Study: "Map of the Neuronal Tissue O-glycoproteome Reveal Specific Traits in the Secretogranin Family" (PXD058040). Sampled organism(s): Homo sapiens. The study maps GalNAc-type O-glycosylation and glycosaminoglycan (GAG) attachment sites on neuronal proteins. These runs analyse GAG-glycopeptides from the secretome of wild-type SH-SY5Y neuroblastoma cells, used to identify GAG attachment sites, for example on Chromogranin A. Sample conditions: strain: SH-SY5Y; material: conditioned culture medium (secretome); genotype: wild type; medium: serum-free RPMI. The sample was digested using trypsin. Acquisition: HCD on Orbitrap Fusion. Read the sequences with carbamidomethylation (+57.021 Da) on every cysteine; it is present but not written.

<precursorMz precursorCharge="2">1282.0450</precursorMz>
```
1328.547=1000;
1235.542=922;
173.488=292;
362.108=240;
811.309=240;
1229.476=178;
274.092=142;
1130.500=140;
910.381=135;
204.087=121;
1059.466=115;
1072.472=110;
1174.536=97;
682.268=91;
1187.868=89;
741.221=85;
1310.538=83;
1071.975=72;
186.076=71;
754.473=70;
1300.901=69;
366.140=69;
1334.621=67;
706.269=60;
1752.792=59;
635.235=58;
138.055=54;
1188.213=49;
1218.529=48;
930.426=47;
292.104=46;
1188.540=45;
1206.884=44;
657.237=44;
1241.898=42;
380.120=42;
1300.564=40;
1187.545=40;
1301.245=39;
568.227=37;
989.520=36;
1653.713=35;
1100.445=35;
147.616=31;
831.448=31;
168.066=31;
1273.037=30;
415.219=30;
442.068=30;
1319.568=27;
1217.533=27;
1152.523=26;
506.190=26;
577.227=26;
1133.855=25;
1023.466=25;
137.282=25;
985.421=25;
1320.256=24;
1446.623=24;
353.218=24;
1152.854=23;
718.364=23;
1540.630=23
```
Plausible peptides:
1. APLATGEDDDDEVPDLVENFDEAS | highly likely, 90%
PTMs: none; Calculated mass: 2562.0769 Da; Share of listed intensity explained: 53%; Cleavages seen: 10 of 23; From protein: Transcription factor BTF3 (BTF3, P20290); Residues: 178-201
Identified fragments:
1328.547,b(13)
1235.542,y(11)
811.309,y(7)
1229.476,b(12)
910.381,y(8)
682.268,y(6)
1310.538,b(13)-H2O
1334.621,y(12)
1752.792,b(17)
1218.529,y(11)-NH3
1300.564,a(13)
568.227,y(5)
1653.713,b(16)
1100.445,b(11)
1273.037,precursor-H2O²⁺
1217.533,y(11)-H2O
506.190,internal ENFD
1023.466,y(9)
985.421,b(10)
1446.623,y(13)-NH3
353.218,b(4)
1540.630,b(15)